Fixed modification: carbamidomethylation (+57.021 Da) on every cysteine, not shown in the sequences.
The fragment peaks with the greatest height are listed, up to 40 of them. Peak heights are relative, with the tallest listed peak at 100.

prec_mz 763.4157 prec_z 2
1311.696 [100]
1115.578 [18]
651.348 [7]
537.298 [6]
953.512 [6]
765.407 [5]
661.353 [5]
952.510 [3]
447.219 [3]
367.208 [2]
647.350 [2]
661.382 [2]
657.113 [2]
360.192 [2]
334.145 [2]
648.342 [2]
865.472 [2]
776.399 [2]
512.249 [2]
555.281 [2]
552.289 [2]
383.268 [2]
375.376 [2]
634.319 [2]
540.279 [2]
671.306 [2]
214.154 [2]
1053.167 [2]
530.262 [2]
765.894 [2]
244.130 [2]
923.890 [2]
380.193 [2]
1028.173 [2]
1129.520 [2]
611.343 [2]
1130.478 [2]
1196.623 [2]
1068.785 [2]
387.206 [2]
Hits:
- TIPVYSTINGFVSK	fairly confident
Molecular formula: C71H112N16O21
Calculated monoisotopic mass: 1524.8188 Da
Explained intensity: 70%
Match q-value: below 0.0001
Organism: Flavobacterium johnsoniae
Precursor neutral mass: 1524.817 Da
Peak identities:
ion	m/z
y12	1311.70
y10	1115.58
y6	651.35
y5	537.30
b6	661.35
y9	952.51
y12-H2O²⁺	647.35
int PVY	360.19
y8	865.47
y6-NH3	634.32
y11-H2O	1196.62

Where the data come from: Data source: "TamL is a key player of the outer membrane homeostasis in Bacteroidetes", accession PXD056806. The sample was taken from Flavobacterium johnsoniae. Sample details: medium: CYE medium. Digested with trypsin. Mass spectrometer used: timsTOF Pro.